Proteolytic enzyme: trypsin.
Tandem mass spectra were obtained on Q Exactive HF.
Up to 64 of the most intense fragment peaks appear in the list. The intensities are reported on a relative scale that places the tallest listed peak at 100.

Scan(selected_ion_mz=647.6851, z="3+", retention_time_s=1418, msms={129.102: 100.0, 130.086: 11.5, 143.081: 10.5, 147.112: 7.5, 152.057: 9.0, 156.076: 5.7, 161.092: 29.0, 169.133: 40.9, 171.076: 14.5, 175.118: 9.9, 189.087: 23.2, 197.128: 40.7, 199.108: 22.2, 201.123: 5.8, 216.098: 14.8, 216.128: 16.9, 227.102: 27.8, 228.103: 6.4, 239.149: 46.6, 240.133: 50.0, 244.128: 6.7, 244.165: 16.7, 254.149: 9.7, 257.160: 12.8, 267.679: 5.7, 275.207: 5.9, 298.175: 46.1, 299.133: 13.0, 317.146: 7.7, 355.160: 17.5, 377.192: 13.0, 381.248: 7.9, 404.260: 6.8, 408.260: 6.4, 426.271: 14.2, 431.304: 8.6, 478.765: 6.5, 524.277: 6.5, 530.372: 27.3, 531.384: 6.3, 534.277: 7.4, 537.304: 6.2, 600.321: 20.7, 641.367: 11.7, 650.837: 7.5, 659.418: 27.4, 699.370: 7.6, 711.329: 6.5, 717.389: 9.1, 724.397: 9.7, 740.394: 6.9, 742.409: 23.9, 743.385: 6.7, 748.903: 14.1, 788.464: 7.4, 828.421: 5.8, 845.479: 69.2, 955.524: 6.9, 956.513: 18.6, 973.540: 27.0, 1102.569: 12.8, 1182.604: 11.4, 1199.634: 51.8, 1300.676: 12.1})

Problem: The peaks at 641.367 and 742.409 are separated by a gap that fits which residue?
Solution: For a gap of 101.042, the match is threonine (T), with residue mass 101.048.

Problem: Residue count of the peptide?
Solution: A total of 17 residues.

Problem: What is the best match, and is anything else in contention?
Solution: {"TSQKPVTPEQGEEVRKK": 0.99}

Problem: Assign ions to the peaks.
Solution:
mz,ion
147.11,y1
275.21,y2
431.30,y3
530.37,y4
659.42,y5
788.46,y6
845.48,y7
973.54,y8
1102.57,y9
1199.63,y10
600.32,y10^2
1300.68,y11
650.84,y11^2
748.90,y13^2
189.09,b2
317.15,b3
641.37,b6
742.41,b7
129.10,y1-H2O
130.09,y1-NH3
955.52,y8-H2O
956.51,y8-NH3
478.77,y8-NH3^2
1182.60,y10-NH3
740.39,y13-NH3^2
171.08,b2-H2O
299.13,b3-H2O
524.28,b5-H2O
724.40,b7-H2O
161.09,a2
169.13,internal PV-CO
197.13,internal PV
199.11,internal TP
201.12,internal VT
216.10,internal SQ
227.10,internal PE
257.16,internal QK
298.18,internal PVT
355.16,internal PEQ
426.27,internal KPVT